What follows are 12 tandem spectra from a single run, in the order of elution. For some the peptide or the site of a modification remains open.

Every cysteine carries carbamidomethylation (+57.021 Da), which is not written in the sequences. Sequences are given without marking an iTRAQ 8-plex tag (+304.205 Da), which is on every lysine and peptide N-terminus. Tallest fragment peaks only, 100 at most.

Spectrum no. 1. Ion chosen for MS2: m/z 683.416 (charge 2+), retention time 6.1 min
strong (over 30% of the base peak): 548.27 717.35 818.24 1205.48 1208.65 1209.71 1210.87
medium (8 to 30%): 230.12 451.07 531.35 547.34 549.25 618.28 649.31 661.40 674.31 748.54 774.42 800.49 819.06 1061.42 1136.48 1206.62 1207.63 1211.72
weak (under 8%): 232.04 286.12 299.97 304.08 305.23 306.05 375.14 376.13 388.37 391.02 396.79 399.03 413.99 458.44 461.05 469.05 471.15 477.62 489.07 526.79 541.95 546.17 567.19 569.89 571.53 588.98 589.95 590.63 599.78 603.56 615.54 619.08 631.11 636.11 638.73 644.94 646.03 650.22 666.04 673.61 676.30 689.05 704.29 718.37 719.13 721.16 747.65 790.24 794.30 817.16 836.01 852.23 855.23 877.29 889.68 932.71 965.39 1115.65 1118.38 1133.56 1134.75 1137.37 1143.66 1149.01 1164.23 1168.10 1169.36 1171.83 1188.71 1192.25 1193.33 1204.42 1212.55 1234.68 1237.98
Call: PSEVTPK [moderate, 65%]
Identified fragments:
548.27,y2
818.24,b5
717.35,b4
674.31,precursor-H2O 2+
649.31,y3
618.28,b3
451.07,y1
549.25,y2 13C
748.54,y4
819.06,b5 13C
531.35,y2-NH3
800.49,b5-H2O
718.37,b4 13C
471.15,b2-H2O
650.22,y3 13C

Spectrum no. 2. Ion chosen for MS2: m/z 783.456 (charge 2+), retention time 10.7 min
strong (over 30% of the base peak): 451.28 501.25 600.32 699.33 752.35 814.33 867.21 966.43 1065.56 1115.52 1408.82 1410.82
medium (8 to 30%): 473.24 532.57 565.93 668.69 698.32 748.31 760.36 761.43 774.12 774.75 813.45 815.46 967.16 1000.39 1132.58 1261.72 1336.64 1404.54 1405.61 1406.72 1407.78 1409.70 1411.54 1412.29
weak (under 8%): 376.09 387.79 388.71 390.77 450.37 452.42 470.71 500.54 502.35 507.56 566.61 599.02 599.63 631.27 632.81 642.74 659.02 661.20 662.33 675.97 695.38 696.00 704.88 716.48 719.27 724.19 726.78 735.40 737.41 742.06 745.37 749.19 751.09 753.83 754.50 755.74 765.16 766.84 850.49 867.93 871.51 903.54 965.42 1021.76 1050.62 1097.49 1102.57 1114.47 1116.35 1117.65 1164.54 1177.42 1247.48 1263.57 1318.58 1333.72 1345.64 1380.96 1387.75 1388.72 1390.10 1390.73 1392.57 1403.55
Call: none found

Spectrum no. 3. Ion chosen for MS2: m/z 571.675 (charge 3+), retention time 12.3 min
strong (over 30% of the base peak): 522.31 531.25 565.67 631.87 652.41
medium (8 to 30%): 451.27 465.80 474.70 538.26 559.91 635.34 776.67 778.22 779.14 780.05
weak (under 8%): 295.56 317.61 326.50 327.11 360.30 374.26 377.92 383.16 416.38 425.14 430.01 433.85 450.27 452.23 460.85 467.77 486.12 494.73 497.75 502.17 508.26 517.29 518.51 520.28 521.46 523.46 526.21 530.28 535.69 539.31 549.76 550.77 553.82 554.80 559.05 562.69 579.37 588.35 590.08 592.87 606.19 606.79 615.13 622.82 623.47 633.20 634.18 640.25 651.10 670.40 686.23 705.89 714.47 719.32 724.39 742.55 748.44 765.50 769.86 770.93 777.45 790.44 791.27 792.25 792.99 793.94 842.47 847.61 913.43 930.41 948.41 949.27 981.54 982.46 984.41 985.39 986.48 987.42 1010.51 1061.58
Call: no confident match

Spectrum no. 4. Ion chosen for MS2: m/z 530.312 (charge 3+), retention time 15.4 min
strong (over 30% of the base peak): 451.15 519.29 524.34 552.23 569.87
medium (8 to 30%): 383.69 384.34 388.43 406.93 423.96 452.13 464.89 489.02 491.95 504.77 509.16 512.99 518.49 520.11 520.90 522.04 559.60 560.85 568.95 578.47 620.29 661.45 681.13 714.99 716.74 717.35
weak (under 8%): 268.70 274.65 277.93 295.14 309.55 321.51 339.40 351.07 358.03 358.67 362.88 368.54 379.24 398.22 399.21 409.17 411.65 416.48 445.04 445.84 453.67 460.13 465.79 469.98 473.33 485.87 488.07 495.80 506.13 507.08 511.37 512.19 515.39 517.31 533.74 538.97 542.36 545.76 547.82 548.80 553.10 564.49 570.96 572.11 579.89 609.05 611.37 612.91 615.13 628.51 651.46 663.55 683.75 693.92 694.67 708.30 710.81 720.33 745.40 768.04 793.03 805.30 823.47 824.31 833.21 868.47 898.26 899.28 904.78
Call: unidentified

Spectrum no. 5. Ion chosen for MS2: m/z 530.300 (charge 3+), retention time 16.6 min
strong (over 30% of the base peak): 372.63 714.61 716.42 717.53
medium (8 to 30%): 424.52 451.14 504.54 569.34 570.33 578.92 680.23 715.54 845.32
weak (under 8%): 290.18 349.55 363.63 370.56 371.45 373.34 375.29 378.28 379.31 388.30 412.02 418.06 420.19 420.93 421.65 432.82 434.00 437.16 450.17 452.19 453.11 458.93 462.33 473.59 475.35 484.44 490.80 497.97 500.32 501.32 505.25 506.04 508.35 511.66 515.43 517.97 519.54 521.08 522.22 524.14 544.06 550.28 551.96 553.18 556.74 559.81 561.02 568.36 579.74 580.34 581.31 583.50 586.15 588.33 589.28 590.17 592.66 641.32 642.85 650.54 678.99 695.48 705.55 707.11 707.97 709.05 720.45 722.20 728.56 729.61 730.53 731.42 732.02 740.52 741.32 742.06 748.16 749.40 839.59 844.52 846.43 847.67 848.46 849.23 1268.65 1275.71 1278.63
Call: no confident match

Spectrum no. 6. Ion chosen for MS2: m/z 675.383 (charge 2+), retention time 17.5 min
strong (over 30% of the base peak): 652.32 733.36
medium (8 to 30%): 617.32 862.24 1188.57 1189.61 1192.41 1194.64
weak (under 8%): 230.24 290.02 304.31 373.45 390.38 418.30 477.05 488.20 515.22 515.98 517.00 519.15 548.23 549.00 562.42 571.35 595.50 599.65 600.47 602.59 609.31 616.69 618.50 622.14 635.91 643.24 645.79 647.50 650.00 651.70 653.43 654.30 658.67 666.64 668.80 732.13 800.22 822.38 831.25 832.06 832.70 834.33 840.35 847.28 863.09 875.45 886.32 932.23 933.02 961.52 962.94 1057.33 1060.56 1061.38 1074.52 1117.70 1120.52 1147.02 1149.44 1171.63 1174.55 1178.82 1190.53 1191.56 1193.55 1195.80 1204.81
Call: no confident match

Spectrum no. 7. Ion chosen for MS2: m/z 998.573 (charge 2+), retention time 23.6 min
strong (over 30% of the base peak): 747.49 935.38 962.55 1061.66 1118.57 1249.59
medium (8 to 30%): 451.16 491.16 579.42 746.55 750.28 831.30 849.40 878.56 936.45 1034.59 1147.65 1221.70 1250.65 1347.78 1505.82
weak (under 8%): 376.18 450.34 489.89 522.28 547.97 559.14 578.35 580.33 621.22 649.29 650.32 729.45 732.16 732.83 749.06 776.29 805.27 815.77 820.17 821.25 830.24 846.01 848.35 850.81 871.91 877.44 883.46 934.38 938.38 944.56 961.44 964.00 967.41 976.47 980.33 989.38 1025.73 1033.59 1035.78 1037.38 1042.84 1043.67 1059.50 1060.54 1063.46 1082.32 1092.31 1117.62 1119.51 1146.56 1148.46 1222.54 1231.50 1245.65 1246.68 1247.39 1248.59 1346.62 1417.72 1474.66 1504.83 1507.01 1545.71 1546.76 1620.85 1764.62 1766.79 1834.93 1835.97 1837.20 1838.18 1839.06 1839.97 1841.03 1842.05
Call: no peptide assigned

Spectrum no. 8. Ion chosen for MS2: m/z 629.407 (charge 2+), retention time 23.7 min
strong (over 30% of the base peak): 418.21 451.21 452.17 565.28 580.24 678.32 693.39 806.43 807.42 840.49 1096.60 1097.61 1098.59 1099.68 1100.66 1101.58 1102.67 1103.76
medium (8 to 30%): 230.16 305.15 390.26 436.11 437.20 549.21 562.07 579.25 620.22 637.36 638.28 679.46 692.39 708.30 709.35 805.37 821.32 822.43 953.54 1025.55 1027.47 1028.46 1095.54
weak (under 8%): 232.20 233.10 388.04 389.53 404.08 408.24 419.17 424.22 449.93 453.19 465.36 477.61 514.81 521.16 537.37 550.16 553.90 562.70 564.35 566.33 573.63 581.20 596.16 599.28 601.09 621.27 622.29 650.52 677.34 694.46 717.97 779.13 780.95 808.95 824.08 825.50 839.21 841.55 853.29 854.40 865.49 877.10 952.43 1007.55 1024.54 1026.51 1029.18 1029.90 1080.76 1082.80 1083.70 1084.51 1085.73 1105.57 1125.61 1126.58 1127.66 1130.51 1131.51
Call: unassigned

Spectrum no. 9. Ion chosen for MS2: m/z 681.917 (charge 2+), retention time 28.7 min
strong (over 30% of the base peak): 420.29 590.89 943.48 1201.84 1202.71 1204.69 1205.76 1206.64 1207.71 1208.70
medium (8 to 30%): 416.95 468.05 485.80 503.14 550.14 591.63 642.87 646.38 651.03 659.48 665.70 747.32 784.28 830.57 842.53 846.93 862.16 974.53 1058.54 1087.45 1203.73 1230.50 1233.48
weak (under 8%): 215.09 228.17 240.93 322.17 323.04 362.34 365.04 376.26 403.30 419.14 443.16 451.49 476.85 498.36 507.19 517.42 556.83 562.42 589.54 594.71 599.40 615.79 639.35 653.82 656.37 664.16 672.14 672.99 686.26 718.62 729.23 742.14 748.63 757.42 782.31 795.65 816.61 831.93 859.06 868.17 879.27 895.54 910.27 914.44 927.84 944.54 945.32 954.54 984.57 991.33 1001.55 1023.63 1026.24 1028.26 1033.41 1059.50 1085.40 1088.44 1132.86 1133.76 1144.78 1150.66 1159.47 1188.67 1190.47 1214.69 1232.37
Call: DILTINLTR [strong, 90%]
Explained intensity: 20%
Protein match: COPII coat assembly protein SEC16 (SEC16, P48415)
Identified fragments:
943.48,y8
420.29,b1
974.53,b6
842.53,b5-H2O
646.38,b3
503.14,y4
830.57,y7
747.32,b4
1087.45,b7
1188.67,b8
944.54,y8 13C
599.40,y5-NH3
1088.44,b7 13C

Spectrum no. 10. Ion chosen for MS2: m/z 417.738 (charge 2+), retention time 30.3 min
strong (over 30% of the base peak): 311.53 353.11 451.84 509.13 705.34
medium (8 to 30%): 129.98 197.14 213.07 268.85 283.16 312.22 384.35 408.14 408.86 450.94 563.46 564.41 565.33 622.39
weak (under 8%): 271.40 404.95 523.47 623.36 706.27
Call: unassigned

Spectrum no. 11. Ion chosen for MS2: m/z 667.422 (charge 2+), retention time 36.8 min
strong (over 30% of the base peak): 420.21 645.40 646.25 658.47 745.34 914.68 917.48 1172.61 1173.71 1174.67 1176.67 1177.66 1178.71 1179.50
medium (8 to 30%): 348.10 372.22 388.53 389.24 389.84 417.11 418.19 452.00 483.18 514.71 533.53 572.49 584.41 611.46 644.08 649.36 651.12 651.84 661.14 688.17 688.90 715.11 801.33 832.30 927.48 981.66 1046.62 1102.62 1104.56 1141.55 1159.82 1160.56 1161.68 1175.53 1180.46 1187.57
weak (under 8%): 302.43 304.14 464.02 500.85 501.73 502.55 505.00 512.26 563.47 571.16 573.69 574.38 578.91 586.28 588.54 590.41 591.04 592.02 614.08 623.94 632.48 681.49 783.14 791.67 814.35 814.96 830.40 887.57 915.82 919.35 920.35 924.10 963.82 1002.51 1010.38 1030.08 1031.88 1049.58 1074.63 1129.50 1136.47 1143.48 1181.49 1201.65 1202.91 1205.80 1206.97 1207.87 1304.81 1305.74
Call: DLLVSLTLR [very strong, 98%]
Explained intensity: 27%
Protein match: IML2-like protein YKR018C (YKR018C, P36114)
Identified fragments:
914.68,y8
420.21,b1
646.25,b3
745.34,b4
658.47,precursor-H2O 2+
1046.62,b7
801.33,y7
832.30,b5
927.48,b6-H2O
1159.82,b8
688.17,y6
1141.55,b8-H2O
389.24,y3
372.22,y3-NH3
915.82,y8 13C
814.35,b5-H2O

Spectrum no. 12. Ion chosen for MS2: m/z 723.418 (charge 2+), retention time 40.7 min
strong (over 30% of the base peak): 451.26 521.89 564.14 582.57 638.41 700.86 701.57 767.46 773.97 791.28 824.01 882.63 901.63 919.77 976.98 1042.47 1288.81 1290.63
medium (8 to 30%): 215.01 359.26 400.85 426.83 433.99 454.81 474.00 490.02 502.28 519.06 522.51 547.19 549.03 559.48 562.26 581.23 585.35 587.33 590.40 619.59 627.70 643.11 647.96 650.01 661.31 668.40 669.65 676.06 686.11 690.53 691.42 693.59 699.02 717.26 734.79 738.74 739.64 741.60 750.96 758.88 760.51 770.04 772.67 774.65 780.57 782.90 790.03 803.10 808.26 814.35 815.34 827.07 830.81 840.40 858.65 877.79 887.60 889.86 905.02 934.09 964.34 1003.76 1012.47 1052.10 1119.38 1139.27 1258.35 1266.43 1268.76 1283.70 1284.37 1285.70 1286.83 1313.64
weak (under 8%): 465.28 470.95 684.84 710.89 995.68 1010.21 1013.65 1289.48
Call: none found

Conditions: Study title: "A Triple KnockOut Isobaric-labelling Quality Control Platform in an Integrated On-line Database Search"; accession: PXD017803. Sample organism: Saccharomyces cerevisiae. The study presents a quality control platform for isobaric-tag (TMTpro) quantification built on a Triple Knock-Out yeast digest standard, in which knockout channels reveal ratio compression from ion interference. Labelled standard digests are acquired with different acquisition methods to compare interference and instrument performance. Digestion enzyme: trypsin. The spectra were recorded with CID fragmentation. The fragment scans are low resolution (about ±0.5 m/z).